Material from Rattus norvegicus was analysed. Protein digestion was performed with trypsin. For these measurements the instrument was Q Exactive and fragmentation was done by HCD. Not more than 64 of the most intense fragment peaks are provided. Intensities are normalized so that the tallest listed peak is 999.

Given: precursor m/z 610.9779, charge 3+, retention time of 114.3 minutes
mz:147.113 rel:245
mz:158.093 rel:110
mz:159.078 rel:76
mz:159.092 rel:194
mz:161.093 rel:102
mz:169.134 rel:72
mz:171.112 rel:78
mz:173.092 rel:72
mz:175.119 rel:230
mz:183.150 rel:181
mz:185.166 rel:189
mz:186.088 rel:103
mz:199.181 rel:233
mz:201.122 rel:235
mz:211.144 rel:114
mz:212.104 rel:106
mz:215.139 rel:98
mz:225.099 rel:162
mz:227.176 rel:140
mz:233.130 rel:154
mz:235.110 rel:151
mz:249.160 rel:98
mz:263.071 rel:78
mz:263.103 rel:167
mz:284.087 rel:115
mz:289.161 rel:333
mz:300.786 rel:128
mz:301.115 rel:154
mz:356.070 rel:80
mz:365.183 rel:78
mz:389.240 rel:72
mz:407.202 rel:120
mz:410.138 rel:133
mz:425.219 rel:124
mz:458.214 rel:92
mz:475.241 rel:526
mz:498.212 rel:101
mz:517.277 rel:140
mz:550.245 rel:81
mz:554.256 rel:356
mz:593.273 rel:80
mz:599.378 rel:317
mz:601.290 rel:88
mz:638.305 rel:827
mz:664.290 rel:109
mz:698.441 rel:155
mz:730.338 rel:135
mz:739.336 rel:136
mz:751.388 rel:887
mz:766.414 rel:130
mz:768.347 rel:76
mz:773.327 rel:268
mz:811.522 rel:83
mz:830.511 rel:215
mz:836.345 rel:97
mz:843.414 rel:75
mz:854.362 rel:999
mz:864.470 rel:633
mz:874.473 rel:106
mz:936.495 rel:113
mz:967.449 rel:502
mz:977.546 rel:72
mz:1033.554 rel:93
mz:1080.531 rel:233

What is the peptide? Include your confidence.
HSSLEGQDIILYWGGR
Conf.: 99%

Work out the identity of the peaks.
175.119: y1
289.161: y3
475.241: y4
638.305: y5
751.388: y6
864.470: y7
225.099: b2
425.219: b4
554.256: b5
739.336: b7
854.362: b8
967.449: b9
1080.531: b10
158.093: y1-NH3
458.214: y4-NH3
407.202: b4-H2O
593.273: b6-H2O
836.345: b8-H2O
186.088: internal-GQ
199.181: internal-II-CO
201.122: internal-SL
227.176: internal-II
301.115: internal-GQD
159.092: imm W

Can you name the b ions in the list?
b2, b4, b5, b7, b8, b9 and b10.